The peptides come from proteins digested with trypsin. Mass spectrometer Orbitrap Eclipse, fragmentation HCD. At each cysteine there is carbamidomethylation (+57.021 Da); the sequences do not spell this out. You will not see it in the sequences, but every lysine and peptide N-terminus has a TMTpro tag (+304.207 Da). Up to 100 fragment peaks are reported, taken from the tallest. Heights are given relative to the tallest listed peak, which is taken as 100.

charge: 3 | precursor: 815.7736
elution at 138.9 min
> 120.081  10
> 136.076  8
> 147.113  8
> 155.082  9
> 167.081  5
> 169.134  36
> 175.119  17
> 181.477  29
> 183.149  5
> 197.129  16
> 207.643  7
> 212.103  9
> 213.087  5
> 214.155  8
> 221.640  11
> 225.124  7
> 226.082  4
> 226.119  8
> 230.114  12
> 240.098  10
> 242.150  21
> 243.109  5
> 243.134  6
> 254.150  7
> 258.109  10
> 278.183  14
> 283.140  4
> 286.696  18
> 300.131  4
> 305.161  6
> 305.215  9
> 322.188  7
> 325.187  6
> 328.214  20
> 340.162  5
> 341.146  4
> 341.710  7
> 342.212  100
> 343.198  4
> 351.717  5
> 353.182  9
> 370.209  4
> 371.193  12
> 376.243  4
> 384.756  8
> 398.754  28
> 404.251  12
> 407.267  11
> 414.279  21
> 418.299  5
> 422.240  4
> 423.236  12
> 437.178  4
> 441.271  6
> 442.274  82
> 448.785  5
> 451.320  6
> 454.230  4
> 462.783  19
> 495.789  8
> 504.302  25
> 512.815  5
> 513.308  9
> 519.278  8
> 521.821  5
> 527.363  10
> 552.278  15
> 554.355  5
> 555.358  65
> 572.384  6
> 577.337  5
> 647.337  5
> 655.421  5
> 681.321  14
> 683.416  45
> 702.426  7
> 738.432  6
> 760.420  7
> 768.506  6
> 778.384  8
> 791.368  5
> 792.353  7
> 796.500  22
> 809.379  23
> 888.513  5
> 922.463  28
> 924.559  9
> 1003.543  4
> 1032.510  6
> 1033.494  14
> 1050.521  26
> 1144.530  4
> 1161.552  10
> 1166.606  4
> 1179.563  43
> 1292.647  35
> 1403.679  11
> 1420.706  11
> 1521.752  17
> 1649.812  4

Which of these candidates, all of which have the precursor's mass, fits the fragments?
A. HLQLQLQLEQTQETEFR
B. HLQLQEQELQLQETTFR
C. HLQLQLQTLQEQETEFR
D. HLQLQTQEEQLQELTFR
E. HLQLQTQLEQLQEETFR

E
Matches among the b and y ions: 18 for A, 15 for B, 19 for C, 19 for D and 25 for E.

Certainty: 0.99
What each peak is:
120.081,imm. F
175.119,y1
212.103,internal QT-H2O
214.155,internal LQ-CO
221.640,b1 2+
225.124,internal LE-H2O
230.114,internal QT
240.098,internal EQ-H2O
242.150,internal LQ
243.134,internal LE
258.109,internal EQ
278.183,b2 2+
305.161,y2-NH3
305.215,tag ion
322.188,y2
325.187,internal LQT-H2O
342.212,b3 2+
343.198,internal LQT
353.182,internal QLE-H2O
370.209,internal QLQ
371.193,internal QLE
398.754,b4 2+
414.279,a1
423.236,y3
442.274,b1
462.783,b5 2+
504.302,b6-H2O 2+
513.308,b6 2+
527.363,a2
552.278,y4
555.358,b2
577.337,b7 2+
655.421,a3
681.321,y5
683.416,b3
768.506,a4
791.368,y6-H2O
792.353,y6-NH3
796.500,b4
809.379,y6
922.463,y7
924.559,b5
1032.510,y8-H2O
1033.494,y8-NH3
1050.521,y8
1161.552,y9-H2O
1179.563,y9
1292.647,y10
1403.679,y11-NH3
1420.706,y11
1521.752,y12
1649.812,y13